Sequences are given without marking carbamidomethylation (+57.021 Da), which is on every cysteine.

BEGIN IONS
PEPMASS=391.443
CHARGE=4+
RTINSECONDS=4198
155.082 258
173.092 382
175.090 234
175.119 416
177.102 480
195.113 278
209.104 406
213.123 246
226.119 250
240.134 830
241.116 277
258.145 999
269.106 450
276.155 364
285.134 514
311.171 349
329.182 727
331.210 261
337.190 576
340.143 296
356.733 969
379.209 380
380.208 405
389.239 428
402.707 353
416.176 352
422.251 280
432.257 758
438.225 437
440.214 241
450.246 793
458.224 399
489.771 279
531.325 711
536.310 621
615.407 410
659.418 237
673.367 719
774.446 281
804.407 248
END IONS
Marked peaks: y(2) (276.16), y(3) (389.24), y(4) (536.31), y(5) (673.37), y(5)^2 (337.19), y(6) (804.41), y(6)^2 (402.71), y(7)^2 (438.23), b(2) (258.15), b(3) (329.18), b(4) (458.22), b(2)-H2O (240.13), b(2)-NH3 (241.12), b(3)-H2O (311.17), b(4)-H2O (440.21), b(5)-H2O^2 (285.13), internal TA-H2O (155.08), internal TA (173.09), internal MH (269.11), internal AMH (340.14), internal MHF (416.18)
Sequence: KEAEETAMHFLEK 99%
Elemental formula: C68H107N17O23S
Share of listed intensity explained: 55%
Bond coverage: 9 of 12
From protein: Glutamate/glutamine/aspartate/asparagine ABC transporter, ATP-binding protein (SPO0522, Q5LW21)
Organism: Ruegeria pomeroyi
Precursor neutral mass: 1561.743 Da
Stretches of unproven order: K1-E2, E5-T6, E12-K13
Probably co-isolated: HALGAMGFDKVTGVR (4+), giving y(1) (175.12), b(2) (209.10), y(3) (331.21), b(4) (379.21), y(4) (432.26), b(5) (450.25), y(5) (531.33), y(6) (659.42), y(7) (774.45)

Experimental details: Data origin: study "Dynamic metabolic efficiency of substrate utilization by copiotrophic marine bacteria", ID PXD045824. The study's record names Alteromonas macleodii and Ruegeria pomeroyi DSS-3. Sample details: strain: DSS-3; material: cells; medium: glucose + acetate. The digest was prepared with trypsin. The spectra were recorded on Orbitrap Fusion.